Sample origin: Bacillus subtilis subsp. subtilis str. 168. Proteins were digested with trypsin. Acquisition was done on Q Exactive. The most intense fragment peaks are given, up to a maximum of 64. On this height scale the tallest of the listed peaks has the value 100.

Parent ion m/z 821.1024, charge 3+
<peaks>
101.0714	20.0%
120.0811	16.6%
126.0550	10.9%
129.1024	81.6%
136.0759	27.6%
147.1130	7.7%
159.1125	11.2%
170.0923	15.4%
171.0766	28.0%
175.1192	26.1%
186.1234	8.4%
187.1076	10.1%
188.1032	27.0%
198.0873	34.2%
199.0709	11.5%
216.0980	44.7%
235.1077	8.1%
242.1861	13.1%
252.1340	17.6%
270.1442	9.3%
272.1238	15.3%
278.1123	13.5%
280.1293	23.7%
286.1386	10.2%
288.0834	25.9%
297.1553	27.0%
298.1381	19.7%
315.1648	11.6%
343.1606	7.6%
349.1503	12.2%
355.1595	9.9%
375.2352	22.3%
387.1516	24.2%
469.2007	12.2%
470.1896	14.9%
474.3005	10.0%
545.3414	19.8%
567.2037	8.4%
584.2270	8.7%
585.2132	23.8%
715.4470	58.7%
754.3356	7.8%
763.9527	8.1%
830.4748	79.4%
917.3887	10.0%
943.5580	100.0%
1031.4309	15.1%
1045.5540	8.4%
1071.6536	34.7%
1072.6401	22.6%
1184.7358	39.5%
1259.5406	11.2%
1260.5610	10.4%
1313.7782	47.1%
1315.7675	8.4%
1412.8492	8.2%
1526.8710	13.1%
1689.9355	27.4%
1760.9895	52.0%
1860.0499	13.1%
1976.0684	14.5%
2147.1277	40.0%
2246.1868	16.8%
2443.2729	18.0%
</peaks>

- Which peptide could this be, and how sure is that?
  1) QSVGDDVAYNVELKIDGLAVSLR - secure

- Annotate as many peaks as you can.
  y1 = 175.12 | y3 = 375.24 | y4 = 474.30 | y5 = 545.34 | y7 = 715.45 | y8 = 830.47 | y9 = 943.56 | y10 = 1071.65 | y11 = 1184.74 | y12 = 1313.78 | y13 = 1412.85 | y14++ = 763.95 | y15 = 1689.94 | y16 = 1760.99 | y17 = 1860.05 | y19++ = 1045.55 | y20 = 2147.13 | y21 = 2246.19 | b2 = 216.10 | b3 = 315.16 | b2-H2O = 198.09 | b2-NH3 = 199.07 | b3-H2O = 297.16 | b3-NH3 = 298.14 | b4-NH3 = 355.16 | b5-H2O = 469.20 | b5-NH3 = 470.19 | b6-H2O = 584.23 | b6-NH3 = 585.21 | b8-H2O = 754.34 | b9-H2O = 917.39 | b10-H2O = 1031.43 | b12-H2O = 1259.54 | a1 = 101.07 | a2 = 188.10 | int SV-CO = 159.11 | int SV = 187.11 | int AY = 235.11 | int LK = 242.19 | int VGD = 272.12 | int YN = 278.11 | int DVA = 286.14 | int GDD = 288.08 | int NVE = 343.16 | int AYN = 349.15 | int VGDD = 387.15 | immonium Y = 136.08